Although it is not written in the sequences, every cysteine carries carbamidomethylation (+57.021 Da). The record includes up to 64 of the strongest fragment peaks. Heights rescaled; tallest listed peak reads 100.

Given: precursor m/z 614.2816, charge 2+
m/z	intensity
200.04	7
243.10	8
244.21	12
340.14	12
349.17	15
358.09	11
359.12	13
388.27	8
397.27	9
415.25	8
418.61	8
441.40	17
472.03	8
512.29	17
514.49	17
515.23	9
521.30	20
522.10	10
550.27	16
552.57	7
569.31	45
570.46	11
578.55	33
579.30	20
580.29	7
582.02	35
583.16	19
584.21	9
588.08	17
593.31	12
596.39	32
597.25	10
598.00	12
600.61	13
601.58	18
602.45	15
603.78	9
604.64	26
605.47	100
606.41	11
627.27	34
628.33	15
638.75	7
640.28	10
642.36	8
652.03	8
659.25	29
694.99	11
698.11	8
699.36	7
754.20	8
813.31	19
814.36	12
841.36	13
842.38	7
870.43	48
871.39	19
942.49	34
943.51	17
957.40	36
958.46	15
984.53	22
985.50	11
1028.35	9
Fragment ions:
* 200.04 = b3
* 243.10 = a4
* 340.14 = b5-H2O
* 349.17 = y3
* 358.09 = b5
* 397.27 = b6-H2O
* 415.25 = b6
* 512.29 = y4
* 550.27 = y10++
* 605.47 = parent-H2O++
* 627.27 = y5
* 628.33 = y5 M+1
* 813.31 = y6
* 814.36 = y6 M+1
* 870.43 = y7
* 871.39 = y7 M+1
* 957.40 = y8
* 958.46 = y8 M+1
* 1028.35 = y9
Interpretation: AGAASGWDYSSR - 99%
PTMs: none; Elemental formula: C52H74N16O19; Bond coverage: 8 of 11; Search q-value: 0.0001

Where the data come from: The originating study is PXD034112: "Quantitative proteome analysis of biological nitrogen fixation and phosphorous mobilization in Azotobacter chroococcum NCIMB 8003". The sample: organism: Azotobacter chroococcum; strain: NCIMB 8003; material: cells. The protein sample was treated with trypsin for digestion. The peptide ions were fragmented by CID; the mass spectrometer was Orbitrap Fusion. Fragment m/z values are accurate only to about 0.5.